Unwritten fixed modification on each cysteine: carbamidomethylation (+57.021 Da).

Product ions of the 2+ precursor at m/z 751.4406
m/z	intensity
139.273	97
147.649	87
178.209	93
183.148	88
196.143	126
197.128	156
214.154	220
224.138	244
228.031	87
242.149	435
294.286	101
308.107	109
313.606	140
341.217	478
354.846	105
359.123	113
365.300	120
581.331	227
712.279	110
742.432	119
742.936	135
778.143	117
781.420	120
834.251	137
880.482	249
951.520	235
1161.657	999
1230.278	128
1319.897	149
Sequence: QLVPLAVSAFLTSR
Confidence in the match: 0.90
Calculated monoisotopic mass: 1500.8664 Da | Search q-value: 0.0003 | Residues whose order the peaks leave open: Q1-L2, P4-L5, S8-R14
Peak identities: 1161.657 y11; 341.217 b3; 242.149 b2; 880.482 y8; 224.138 b2-H2O; 951.520 y9; 581.331 y11 2+; 214.154 a2; 197.128 VP internal; 742.936 precursor-H2O 2+ iso1; 781.420 y7; 742.432 precursor-H2O 2+

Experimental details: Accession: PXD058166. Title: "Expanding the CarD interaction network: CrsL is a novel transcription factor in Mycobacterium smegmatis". Origin (species): Mycolicibacterium smegmatis. Experimental condition: material: cells; genotype: wild type (untagged); time: stationary phase (24 h); medium: Middlebrook 7H9 with 0.2% glycerol and 0.05% Tween 80; extract: anti-FLAG immunoprecipitation eluate. Cleavage enzyme: trypsin. Spectra were recorded on Orbitrap Fusion Lumos using HCD fragmentation.